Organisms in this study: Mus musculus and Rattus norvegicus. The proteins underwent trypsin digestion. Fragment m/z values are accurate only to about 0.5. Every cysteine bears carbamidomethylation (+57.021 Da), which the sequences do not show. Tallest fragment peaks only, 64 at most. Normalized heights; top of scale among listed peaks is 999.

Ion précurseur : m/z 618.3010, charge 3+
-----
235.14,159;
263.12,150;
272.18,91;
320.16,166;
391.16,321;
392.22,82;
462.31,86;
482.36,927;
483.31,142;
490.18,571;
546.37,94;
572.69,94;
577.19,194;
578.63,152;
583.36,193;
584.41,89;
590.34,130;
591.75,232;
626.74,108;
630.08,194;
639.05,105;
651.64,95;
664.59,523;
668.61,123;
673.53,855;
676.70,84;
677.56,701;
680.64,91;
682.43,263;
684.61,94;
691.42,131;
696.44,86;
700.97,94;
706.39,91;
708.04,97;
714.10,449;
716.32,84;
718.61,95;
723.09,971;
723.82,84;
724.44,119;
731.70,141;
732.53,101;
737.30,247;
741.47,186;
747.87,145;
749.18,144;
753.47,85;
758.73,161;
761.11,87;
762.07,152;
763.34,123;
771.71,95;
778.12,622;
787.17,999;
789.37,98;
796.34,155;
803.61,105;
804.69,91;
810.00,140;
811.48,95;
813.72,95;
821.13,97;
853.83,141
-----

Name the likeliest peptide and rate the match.
DFGAVSWDFSGTTPLPR
ID confidence: 99%
Competing matches: nothing close

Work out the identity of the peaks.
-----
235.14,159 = a2;
263.12,150 = b2;
272.18,91 = y2;
320.16,166 = b3;
391.16,321 = b4;
392.22,82 = b4 13C;
462.31,86 = ?;
482.36,927 = y4;
483.31,142 = y4 13C;
490.18,571 = b5;
546.37,94 = ?;
572.69,94 = ?;
577.19,194 = b6;
578.63,152 = ?;
583.36,193 = y5;
584.41,89 = y5 13C;
590.34,130 = ?;
591.75,232 = ?;
626.74,108 = ?;
630.08,194 = ?;
639.05,105 = y11²⁺;
651.64,95 = ?;
664.59,523 = ?;
668.61,123 = ?;
673.53,855 = ?;
676.70,84 = ?;
677.56,701 = b13-H2O²⁺;
680.64,91 = ?;
682.43,263 = y12²⁺;
684.61,94 = ?;
691.42,131 = ?;
696.44,86 = ?;
700.97,94 = ?;
706.39,91 = ?;
708.04,97 = ?;
714.10,449 = ?;
716.32,84 = ?;
718.61,95 = ?;
723.09,971 = ?;
723.82,84 = ?;
724.44,119 = y7-NH3;
731.70,141 = ?;
732.53,101 = ?;
737.30,247 = ?;
741.47,186 = y7;
747.87,145 = ?;
749.18,144 = ?;
753.47,85 = ?;
758.73,161 = ?;
761.11,87 = ?;
762.07,152 = ?;
763.34,123 = b7;
771.71,95 = ?;
778.12,622 = ?;
787.17,999 = ?;
789.37,98 = ?;
796.34,155 = ?;
803.61,105 = ?;
804.69,91 = ?;
810.00,140 = ?;
811.48,95 = ?;
813.72,95 = ?;
821.13,97 = ?;
853.83,141 = ?
-----

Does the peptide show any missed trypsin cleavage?
No site was missed.